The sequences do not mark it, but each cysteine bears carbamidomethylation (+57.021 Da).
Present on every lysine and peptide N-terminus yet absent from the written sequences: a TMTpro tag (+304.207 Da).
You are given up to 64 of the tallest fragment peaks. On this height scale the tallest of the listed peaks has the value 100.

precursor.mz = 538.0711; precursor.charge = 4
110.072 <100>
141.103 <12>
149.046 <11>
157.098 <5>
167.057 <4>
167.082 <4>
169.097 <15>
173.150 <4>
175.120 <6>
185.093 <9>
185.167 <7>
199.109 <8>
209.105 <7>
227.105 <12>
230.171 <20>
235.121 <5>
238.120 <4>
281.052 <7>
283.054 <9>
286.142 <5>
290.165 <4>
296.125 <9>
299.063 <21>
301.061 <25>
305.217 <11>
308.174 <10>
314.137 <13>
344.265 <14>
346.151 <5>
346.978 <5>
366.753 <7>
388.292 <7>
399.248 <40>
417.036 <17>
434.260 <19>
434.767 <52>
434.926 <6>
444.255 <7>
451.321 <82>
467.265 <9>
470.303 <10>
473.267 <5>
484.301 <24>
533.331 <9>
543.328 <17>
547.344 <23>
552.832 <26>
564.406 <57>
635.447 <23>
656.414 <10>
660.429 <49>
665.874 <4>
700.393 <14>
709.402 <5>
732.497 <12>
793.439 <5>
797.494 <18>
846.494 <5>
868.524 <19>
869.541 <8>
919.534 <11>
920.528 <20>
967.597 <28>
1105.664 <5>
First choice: ELLHAVHPESPALK
Reliability: high, 99%
Mods: only the fixed ones
Precursor mass error: +0.0 ppm
From protein: Phosphatidylinositol-3,5-bisphosphate 3-phosphatase MTMR6 (Mtmr6, Q8VE11)
Protein's organism: Mus musculus
Explained peaks: H immonium = 110.072; int(PA-CO) = 141.103; int(SP-CO) = 157.098; int(SP-H2O) = 167.082; int(PA) = 169.097; int(SP) = 185.093; int(PE-CO) = 199.109; int(HA) = 209.105; int(PE) = 227.105; int(HP) = 235.121; int(PES-H2O) = 296.125; cleaved tag = 305.217; int(HAV) = 308.174; int(PES) = 314.137; y4++ = 366.753; b4++ = 399.248; b1+ = 434.260; b5++ = 434.767; b9+++ = 444.255; y1+ = 451.321; b10+++ = 473.267; b6++ = 484.301; b2+ = 547.344; b7++ = 552.832; y2+ = 564.406; y3+ = 635.447; b3+ = 660.429; b9++ = 665.874; b10-H2O++ = 700.393; b10++ = 709.402; y4+ = 732.497; b12++ = 793.439; b4+ = 797.494; b5+ = 868.524; b6+ = 967.597

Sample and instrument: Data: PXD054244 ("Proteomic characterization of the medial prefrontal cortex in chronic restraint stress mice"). Taxonomy: Mus musculus. Experimental condition: material: medial prefrontal cortex. Proteolysis was carried out with trypsin. MS used: Orbitrap Fusion Lumos.